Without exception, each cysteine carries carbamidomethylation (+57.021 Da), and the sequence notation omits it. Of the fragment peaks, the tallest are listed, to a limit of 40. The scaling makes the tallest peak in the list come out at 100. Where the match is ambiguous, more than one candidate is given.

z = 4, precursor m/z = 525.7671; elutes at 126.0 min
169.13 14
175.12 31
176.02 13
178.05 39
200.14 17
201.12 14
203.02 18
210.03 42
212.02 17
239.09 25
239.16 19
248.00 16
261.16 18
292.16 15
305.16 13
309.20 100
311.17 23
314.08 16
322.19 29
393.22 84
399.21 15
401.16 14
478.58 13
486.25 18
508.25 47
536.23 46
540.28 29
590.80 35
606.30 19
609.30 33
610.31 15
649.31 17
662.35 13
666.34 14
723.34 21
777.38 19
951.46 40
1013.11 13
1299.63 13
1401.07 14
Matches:
- YKEDIQLMKDLNTDAFR | almost certain
PTMs: none
Elemental formula: C92H146N24O30S
Mass error: +1.7 ppm
Matched intensity: 45%
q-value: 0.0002
Order not shown by the fragments: Y1-K2, E3-D4, L7-M8, D10-L11
Peak labels: y1 +R 175.12, y2 +F 322.19, y3 +A 393.22, y4 +D 508.25, y5 +T 609.30, y5²⁺ 305.16, y6 +N 723.34, y8 +DL 951.46, y9²⁺ +K 540.28, y11²⁺ +LM 662.35, b2 +YK 292.16, b4 +ED 536.23, b5 +I 649.31, b6 +Q 777.38, internal KEDI 486.25

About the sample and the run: organism=Arabidopsis thaliana. Flower tissue immunoprecipitation, methanol/ammonium acetate precipitation, reduction, alkylation, trypsin digestion; Easy-nanoLC-1000 coupled to Q-Exactive Plus, data-dependent acquisition, 160 min gradient. Sample details: material: flowers, immunoprecipitated. Protease used: trypsin.